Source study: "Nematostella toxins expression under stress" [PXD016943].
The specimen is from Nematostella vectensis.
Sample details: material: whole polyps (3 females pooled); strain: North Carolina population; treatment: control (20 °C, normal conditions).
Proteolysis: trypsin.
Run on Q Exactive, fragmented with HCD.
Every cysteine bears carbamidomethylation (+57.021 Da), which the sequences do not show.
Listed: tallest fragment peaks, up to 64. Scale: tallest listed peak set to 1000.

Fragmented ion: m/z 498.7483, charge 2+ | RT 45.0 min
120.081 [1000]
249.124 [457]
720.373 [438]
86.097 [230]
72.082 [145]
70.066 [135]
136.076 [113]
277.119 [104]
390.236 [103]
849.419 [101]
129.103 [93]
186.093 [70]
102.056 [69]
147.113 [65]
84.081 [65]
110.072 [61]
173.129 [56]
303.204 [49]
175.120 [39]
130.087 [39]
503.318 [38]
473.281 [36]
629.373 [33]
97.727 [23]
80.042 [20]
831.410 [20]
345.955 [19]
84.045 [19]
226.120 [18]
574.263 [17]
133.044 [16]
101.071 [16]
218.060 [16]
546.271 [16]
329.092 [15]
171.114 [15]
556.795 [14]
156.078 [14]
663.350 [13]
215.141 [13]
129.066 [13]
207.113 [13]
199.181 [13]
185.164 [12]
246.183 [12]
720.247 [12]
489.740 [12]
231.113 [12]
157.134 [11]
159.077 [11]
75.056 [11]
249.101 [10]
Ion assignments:
immonium F	120.081
a(2)	249.124
y(7)	720.373
immonium L/I	86.097
immonium V	72.082
b(2)	277.119
y(4)	390.236
y(8)	849.419
y(1)-H2O	129.103
immonium E	102.056
y(1)	147.113
immonium K-NH3	84.081
y(3)	303.204
y(1)-NH3	130.087
y(5)	503.318
y(8)-H2O	831.410
immonium E-H2O	84.045
immonium C(cam)	133.044
int. GC	218.060
y(6)	663.350
y(2)	246.183
prec-H2O 2+	489.740
ID: FEGCISGVK - very strong
Formula: C43H69N11O14S
Calculated mass: 995.4746 Da
Precursor mass error: +7.4 ppm
Cleavages seen: 8 of 8
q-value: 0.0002
Protein: Neurexin-4 (NEMVEDRAFT_v1g240263, A7RRW5)
Position in protein: 1021-1029
Taxon: Nematostella vectensis
Measured neutral mass: 995.482 Da